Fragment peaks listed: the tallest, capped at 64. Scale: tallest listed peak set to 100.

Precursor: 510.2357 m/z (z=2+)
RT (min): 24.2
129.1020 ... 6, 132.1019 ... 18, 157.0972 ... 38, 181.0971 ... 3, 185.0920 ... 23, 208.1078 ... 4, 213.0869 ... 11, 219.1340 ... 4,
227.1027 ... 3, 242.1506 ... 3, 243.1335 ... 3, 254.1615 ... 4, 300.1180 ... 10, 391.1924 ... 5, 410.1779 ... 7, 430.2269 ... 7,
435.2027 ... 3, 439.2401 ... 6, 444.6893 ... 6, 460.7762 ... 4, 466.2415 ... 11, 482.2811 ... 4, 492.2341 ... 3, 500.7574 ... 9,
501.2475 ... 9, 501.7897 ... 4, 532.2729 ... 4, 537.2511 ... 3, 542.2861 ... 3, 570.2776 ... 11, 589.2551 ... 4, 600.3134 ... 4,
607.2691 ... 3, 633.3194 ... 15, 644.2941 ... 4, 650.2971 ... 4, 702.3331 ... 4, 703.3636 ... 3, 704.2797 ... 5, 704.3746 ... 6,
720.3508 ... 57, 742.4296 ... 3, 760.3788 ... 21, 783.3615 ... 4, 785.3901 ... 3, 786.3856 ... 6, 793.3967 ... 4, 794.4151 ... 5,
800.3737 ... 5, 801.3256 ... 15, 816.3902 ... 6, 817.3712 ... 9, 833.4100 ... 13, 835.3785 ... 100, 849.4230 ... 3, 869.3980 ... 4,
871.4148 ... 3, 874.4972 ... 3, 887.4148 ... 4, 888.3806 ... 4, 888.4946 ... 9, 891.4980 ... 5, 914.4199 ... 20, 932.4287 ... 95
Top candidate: SPDSTREDL
Reliability: near certain, 99%
Next best: n/a
Formula: C40H66N12O19
Theoretical neutral mass: 1018.4567 Da
Error: +0.1 ppm
Explained intensity: 60%
Cleavages seen: 7 of 8
Neutral mass: 1018.457 Da
Order not fixed by the main ion series: E7-D8
Labelled peaks:
- y1, 132.1019
- a2, 157.0972
- b2, 185.0920
- internal-PD, 213.0869
- b3, 300.1180
- b8(2+), 444.6893
- y4, 532.2729
- y5, 633.3194
- b6, 644.2941
- y6, 720.3508
- y7-H2O, 817.3712
- y7, 835.3785
- y8-H2O, 914.4199
- y8, 932.4287

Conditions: The sample analysed here came from Homo sapiens. Sample details: strain: C1R.B*07:02; material: B-lymphoblastoid cells; genotype: transfected with HLA-B*07:02; treatment: uninfected; extract: HLA class I peptides immunopurified with W6/32 antibody; fraction: pool 7. Prep note: protease digestion skipped. The instrument was Q Exactive.